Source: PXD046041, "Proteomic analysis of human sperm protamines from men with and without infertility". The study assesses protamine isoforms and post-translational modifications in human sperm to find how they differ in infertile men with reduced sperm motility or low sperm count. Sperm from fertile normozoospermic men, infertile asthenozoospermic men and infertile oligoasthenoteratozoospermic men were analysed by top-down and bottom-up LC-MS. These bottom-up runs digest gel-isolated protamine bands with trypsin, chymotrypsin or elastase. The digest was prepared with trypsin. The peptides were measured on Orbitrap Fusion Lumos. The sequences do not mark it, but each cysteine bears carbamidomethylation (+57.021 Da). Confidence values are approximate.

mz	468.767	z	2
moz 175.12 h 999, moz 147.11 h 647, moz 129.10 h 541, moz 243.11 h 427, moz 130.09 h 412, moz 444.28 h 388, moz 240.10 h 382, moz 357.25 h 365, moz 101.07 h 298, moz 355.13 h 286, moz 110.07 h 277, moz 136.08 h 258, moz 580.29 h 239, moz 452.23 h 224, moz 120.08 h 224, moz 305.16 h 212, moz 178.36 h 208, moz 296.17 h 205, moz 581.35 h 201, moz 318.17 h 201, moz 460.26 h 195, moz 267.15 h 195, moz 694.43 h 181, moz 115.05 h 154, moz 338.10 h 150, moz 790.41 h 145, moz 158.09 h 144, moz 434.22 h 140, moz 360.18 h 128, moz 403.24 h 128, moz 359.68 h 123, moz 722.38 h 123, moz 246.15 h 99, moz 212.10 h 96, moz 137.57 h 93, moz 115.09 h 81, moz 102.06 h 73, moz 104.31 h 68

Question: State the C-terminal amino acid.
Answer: Lysine (K).

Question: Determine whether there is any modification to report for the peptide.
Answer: Modifications to report: none.

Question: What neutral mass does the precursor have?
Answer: By the relation M = (m/z − 1.00728) × 2, M is 935.519 Da.

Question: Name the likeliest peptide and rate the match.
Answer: GGQLHSPLK, 99%

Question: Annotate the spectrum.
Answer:
y1+	147.11
y1-H2O+	129.10
b3+	243.11
y1-NH3+	130.09
y4+	444.28
y3+	357.25
Q immonium	101.07
H immonium	110.07
b6+	580.29
y6+	694.43
b2+	115.05
y7-NH3++	403.24